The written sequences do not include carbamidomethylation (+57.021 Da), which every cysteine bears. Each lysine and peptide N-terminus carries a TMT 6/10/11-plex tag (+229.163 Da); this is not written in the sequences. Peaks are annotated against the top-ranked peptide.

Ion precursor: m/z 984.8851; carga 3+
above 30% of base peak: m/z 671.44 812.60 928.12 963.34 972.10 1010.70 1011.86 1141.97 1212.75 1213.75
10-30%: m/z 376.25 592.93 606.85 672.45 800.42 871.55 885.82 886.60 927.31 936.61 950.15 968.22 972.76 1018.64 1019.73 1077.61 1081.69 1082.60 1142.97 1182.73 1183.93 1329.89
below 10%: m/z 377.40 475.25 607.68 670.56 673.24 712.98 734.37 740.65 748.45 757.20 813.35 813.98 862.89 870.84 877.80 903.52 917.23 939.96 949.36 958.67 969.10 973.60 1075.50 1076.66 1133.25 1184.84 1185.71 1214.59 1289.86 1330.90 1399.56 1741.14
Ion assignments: 376.25 = y1+ +K, 475.25 = y2+ +V, 671.44 = y4+ +PV, 800.42 = y5+ +E, 1010.70 = y7+ +PL, 1081.69 = y8+ +A, 1182.73 = y9+ +T, 1329.89 = y10+ +F, 1741.14 = y13+ +PWQ, 968.22 = y15++ +GH, 740.65 = b5+, 903.52 = b6+ +Y, 1018.64 = b7+ +D, 1212.75 = b9+ +GH, 606.85 = b9++, 748.45 = b11++ +PW, 812.60 = b12++ +Q, 885.82 = b13++ +F, 936.61 = b14++ +T, 972.10 = b15++ +A, 1141.97 = b18++ +PLE, 963.34 = b15-H2O++, 672.45 = y4+ iso1, 1011.86 = y7+ iso1, 1019.73 = b7+ iso1, 1082.60 = y8+ iso1, 1213.75 = b9+ iso1, 1330.90 = y10+ iso1
Peptide call: LLNGLYDGHPWQFTAPLEPVVK
Confidence: confident, 99%
Chemical formula: C135[13C]8H216N30[15N]2O35; Calculated mass: 2951.6315 Da; Precursor error: +0.7 ppm; Bond coverage: 13 of 21; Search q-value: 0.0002; Protein match: Glycosyl group 1 family protein (PAPYR_8754, A0ABQ8UA14); Residues: 222-243; Residues the ladder does not order: L1-L5, G8-H9, P10-W11, P16-L17, P19-V20

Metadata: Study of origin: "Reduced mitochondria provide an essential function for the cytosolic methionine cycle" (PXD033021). The sample analysed here came from Paratrimastix pyriformis. Differential centrifugation fractions (9 pellets plus cytosol); SP3 trypsin digestion; TMT10plex labelling; pooled and high-pH reversed-phase fractionated into 8 fractions; nanoLC on 50 cm EASY-Spray column, Orbitrap Fusion SPS-MS3. Sample conditions: material: cells; tmt channels: differential centrifugation subcellular fractions (LOPIT). The peptides result from digestion with trypsin. Fragmentation: CID; instrument: Orbitrap Fusion. Low-resolution MS/MS; allow 0.5 m/z on fragment masses.